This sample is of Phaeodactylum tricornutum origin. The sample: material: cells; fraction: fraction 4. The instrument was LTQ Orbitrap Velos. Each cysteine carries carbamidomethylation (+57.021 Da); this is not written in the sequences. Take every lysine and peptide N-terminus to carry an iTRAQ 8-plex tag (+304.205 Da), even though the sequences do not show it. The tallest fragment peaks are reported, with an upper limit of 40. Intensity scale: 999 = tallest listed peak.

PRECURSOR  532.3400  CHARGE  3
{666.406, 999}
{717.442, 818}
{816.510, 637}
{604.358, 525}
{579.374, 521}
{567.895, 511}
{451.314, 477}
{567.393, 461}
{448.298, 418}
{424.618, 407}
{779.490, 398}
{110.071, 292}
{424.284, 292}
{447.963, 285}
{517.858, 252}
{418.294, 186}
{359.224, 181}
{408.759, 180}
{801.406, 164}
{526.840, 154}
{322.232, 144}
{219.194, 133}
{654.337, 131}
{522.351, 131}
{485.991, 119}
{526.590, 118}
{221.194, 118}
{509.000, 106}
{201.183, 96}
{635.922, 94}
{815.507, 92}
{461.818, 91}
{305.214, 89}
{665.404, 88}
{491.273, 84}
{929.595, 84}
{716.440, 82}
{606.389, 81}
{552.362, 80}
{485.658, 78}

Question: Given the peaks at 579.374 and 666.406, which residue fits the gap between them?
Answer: For a gap of 87.032, the match is serine (S), with residue mass 87.032.

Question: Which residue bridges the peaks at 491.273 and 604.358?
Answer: Observed difference: 113.085. Matching residue: leucine or isoleucine (L/I). Residue mass: 113.084.

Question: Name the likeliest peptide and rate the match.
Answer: DALIVISGAK
Match probability: 99%

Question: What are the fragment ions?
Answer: 666.406 -> y4, 717.442 -> b4, 816.510 -> b5, 604.358 -> b3, 579.374 -> y3, 451.314 -> y1, 779.490 -> y5, 522.351 -> y2, 305.214 -> whole tag, 491.273 -> b2, 929.595 -> b6

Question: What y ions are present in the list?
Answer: y1, y2, y3, y4 and y5.